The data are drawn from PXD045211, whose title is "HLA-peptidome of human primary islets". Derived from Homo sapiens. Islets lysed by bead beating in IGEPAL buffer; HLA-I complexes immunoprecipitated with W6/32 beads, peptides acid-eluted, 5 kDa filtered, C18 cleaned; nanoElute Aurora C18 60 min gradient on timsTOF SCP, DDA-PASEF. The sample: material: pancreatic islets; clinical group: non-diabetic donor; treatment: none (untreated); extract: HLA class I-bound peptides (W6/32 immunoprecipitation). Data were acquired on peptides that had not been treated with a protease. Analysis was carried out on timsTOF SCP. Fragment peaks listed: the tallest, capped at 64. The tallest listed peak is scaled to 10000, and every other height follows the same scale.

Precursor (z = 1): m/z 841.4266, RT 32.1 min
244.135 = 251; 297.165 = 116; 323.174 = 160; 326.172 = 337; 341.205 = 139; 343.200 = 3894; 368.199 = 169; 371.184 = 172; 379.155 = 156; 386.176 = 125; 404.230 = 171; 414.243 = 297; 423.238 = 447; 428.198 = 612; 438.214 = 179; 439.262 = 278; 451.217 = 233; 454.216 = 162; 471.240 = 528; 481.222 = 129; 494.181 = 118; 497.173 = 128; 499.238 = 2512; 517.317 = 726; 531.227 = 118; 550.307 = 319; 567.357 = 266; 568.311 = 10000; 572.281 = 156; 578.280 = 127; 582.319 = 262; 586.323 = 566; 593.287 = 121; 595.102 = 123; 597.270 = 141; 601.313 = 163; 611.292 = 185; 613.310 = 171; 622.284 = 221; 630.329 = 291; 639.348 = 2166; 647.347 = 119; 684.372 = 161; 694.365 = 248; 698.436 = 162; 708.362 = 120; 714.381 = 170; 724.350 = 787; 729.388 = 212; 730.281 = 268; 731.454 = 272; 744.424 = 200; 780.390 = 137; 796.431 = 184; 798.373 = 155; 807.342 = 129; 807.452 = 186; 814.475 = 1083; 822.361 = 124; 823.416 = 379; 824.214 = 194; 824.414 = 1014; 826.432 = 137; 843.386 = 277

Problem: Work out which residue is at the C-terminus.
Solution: Valine, written V.

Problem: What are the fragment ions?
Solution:
ion	m/z
y3 +PQV	343.200
y4 +A	414.243
y6 +PG	568.311
y7 +A	639.348
b4	371.184
b5 +G	428.198
b6 +A	499.238
b8 +PQ	724.350
b6-H2O	481.222
b7-H2O	578.280
a6	471.240
p-H2O	823.416
p-NH3	824.414
int. PGAP	323.174

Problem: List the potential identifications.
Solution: AMAPGAPQV (firm)

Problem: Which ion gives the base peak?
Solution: The signal at m/z 568.311 is annotated y6: the last 6 residues (PGAPQV), charge 1+.

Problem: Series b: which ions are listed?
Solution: b4, b5, b6 and b8.